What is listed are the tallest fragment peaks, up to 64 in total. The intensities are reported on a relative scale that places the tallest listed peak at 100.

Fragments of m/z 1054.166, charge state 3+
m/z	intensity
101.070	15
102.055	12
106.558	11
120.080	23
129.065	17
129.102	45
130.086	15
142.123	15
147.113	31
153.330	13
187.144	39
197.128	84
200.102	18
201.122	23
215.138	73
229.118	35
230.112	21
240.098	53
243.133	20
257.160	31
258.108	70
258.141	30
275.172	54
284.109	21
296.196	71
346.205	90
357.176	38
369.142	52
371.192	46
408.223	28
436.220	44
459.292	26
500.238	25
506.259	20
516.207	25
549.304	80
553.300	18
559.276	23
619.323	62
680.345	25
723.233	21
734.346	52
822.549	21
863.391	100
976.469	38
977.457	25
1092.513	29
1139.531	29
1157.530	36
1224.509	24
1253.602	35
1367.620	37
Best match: LTVEQEFMSGIDTDKVNNYIEDC[+57.0215]IAQK [0.99]
Mods: carbamidomethylation on C23 | Elemental formula: C135H214N34O49S2 | Cleavages seen: 13 of 26 | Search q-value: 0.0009 | Neutral mass: 3159.476 Da
Annotation: 101.07 is immonium Q; 102.06 is immonium E; 120.08 is immonium F; 129.10 is y1-H2O; 130.09 is y1-NH3; 147.11 is y1; 187.14 is a2; 197.13 is b2-H2O; 200.10 is internal-AQ; 201.12 is internal-TV; 215.14 is b2; 229.12 is internal-VE; 230.11 is internal-EQ-CO; 240.10 is internal-EQ-H2O; 243.13 is internal-IE; 257.16 is y2-H2O; 258.11 is internal-EQ; 258.14 is y2-NH3; 275.17 is y2; 296.20 is b3-H2O; 346.21 is y3; 357.18 is internal-VEQ; 459.29 is y4; 553.30 is b5-H2O; 619.32 is y5; 734.35 is y6; 863.39 is y7; 976.47 is y8; 1139.53 is y9; 1157.53 is y20(2+); 1253.60 is y10; 1367.62 is y11

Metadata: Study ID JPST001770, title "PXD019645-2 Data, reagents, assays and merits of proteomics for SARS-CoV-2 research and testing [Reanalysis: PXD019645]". Cleavage enzyme: trypsin. The experiment used Orbitrap Fusion Lumos as its mass spectrometer.